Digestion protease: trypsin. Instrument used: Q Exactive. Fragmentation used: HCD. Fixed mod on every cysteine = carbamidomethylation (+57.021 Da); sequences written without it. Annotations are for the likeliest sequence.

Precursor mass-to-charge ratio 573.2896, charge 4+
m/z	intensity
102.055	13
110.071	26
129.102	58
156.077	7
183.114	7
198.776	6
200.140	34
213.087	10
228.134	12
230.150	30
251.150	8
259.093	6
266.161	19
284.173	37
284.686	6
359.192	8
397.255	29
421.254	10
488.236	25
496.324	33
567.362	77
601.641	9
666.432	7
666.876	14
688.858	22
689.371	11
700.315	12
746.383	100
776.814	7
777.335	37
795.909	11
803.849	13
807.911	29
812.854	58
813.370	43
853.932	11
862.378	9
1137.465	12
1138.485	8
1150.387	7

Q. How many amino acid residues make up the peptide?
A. The peptide has 19 residues.

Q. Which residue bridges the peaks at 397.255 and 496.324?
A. The step is 99.069; valine (V) has residue mass 99.068 and matches it.

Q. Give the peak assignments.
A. {"y2": 284.173, "y3": 397.255, "y4": 496.324, "y5": 567.362, "y6": 666.432, "y11++": 666.876, "y15+++": 601.641, "b2": 230.150, "b3": 359.192, "b4": 488.236, "b6": 700.315, "b12++": 777.335, "b13++": 812.854, "y1-H2O": 129.102, "y2-H2O": 266.161, "b13-H2O++": 803.849, "internal PD": 213.087, "internal IH": 251.150, "internal EE": 259.093, "internal AVIH": 421.254, "immonium E": 102.055, "immonium H": 110.071}

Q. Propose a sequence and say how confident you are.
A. TKEEPDEEFRYEAVAVIHK
Match confidence: 0.99

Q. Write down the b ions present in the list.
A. b2, b3, b4, b6, b12 and b13.

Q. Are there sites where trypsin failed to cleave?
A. 2 altogether: after K2 and R10.